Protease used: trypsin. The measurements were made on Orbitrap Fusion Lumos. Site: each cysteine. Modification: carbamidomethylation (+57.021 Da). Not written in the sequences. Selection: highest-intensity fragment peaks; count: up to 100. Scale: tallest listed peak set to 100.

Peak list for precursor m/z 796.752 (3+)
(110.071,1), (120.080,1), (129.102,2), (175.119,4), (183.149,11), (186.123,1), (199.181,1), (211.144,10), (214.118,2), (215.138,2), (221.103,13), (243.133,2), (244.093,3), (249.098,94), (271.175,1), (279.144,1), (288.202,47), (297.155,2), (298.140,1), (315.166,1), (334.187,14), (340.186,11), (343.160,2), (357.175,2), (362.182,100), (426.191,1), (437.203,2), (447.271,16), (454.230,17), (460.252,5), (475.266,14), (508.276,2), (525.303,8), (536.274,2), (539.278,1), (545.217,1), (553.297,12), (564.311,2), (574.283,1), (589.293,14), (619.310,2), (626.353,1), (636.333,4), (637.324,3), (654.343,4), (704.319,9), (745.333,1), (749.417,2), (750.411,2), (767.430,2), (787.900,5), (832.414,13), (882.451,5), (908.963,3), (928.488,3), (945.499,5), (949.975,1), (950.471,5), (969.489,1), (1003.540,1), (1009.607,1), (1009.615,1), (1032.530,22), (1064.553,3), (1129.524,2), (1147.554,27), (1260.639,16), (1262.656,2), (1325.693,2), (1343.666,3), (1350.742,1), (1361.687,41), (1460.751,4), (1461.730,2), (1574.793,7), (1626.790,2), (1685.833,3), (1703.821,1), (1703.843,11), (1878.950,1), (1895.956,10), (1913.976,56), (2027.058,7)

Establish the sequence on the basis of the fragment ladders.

Precursor m/z 796.752, charge 3+, neutral mass 2387.234 Da.

y series (read from the C-terminus; start 19.018, water plus a proton):
y1 175.119: +156.101 = R
y2 288.202: +113.083 = L/I
y4 460.252: +172.050 = possibly D + G
y5 589.293: +129.041 = E
y6 704.319: +115.026 = D
y7 832.414: +128.095 = K
y8 945.499: +113.085 = L/I
y9 1032.530: +87.031 = S
y10 1147.554: +115.024 = D
y11 1260.639: +113.085 = L/I
y12 1361.687: +101.048 = T
y13 1460.751: +99.064 = V
y14 1574.793: +114.042 = N
y15 1703.843: +129.050 = E
y17 1913.976: +210.133 = possibly L/I + P
y18 2027.058: +113.082 = L/I
From the end of the y ladder to the whole peptide (MH+): 361.18 = a stretch that the mass alone does not identify

b ions read from the N-terminal end; the starting point is a proton (1.007):
b2 249.098: +248.091 = possibly M(+15.99) + T
b3 362.182: +113.084 = L/I
b4 475.266: +113.084 = L/I
b 928.488: +453.222 = a stretch that the mass alone does not identify

These singly charged ions give only part of the sequence: <gap 248.091>LL<gap 210.133>ENVTLDSLKDE<gap 172.050>LR. L is written for L/I.

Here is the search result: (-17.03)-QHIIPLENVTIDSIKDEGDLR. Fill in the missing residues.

The gap of 248.091 is (-17.03)-QH, calculated 248.091.
The gap of 210.133 is PL, calculated 210.137.
The gap of 172.050 is GD, calculated 172.048.
Calculated mass 2387.233 Da; observed 2387.234 Da.

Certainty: very strong
Labelled peaks: 110.071 is imm(H), 175.119 is y1, 183.149 is internal-IP-CO, 186.123 is internal-NV-CO, 211.144 is internal-IP, 214.118 is internal-NV, 215.138 is internal-TI, 221.103 is a2, 243.133 is internal-LE, 244.093 is internal-EN, 249.098 is b2, 271.175 is y2-NH3, 288.202 is y2, 297.155 is internal-NVT-H2O, 315.166 is internal-NVT, 334.187 is a3, 340.186 is internal-PLE, 343.160 is internal-ENV, 357.175 is internal-LEN, 362.182 is b3, 447.271 is a4, 454.230 is internal-PLEN, 460.252 is y4, 475.266 is b4, 553.297 is internal-PLENV, 574.283 is y10^2, 589.293 is y5, 654.343 is internal-PLENVT, 704.319 is y6, 787.900 is y14^2, 832.414 is y7, 908.963 is y16^2, 928.488 is b8, 945.499 is y8, 1032.530 is y9, 1147.554 is y10, 1260.639 is y11, 1343.666 is y12-H2O, 1361.687 is y12, 1460.751 is y13, 1574.793 is y14, 1685.833 is y15-H2O, 1703.843 is y15, 1895.956 is y17-H2O, 1913.976 is y17, 2027.058 is y18